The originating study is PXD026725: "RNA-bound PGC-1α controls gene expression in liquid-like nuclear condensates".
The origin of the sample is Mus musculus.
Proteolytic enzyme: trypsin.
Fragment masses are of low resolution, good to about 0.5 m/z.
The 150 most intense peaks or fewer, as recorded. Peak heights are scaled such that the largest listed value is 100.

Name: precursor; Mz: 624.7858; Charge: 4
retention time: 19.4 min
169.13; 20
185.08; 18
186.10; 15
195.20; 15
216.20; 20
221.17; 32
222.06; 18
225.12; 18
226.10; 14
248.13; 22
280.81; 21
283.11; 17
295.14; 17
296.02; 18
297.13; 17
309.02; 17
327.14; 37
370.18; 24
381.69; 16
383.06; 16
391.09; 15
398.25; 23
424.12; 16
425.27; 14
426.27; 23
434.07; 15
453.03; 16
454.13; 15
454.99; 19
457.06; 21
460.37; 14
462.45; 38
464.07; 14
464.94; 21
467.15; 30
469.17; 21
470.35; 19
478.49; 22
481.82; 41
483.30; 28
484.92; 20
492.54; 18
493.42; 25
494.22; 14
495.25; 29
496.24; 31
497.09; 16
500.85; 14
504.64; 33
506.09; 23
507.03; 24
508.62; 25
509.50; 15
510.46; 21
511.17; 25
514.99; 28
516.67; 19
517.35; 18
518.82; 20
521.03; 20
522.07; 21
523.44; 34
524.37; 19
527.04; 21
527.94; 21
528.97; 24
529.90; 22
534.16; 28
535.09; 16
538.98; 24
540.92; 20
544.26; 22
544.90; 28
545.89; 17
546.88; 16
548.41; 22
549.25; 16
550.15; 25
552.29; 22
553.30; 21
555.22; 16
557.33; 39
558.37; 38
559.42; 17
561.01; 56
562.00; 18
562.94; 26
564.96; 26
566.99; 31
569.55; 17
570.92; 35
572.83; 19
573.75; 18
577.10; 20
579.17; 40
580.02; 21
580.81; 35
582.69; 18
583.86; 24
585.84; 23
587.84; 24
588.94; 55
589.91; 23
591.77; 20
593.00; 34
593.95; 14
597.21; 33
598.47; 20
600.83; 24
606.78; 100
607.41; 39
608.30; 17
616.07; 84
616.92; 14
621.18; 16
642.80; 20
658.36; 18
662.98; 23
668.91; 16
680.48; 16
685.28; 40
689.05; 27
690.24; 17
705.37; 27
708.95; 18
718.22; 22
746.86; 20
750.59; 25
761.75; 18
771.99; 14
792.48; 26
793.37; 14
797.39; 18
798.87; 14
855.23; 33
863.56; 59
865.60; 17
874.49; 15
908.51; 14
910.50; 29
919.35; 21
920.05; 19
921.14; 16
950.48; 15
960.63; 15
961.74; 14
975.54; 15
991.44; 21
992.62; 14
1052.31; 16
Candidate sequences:
1) ETNVSKEDTDQEEKASNEDVTK 99%
Chemical formula: C99H162N28O47
Precursor error: -0.2 ppm
Share of listed intensity explained: 12%
Order not shown by the fragments: E1-V4, S5-E7, D10-E13, N17-E18, D19-V20, T21-K22
Ions assigned: y2 = 248.13, y4 = 462.45, y6 = 705.37, y7 = 792.48, y8 = 863.56, y9 = 991.44, y9 2+ = 496.24, y13 2+ = 746.86, y14 2+ = 797.39, y15 2+ = 855.23, y18 3+ = 685.28, b3-H2O = 327.14, y7 isotope = 793.37, y9 isotope = 992.62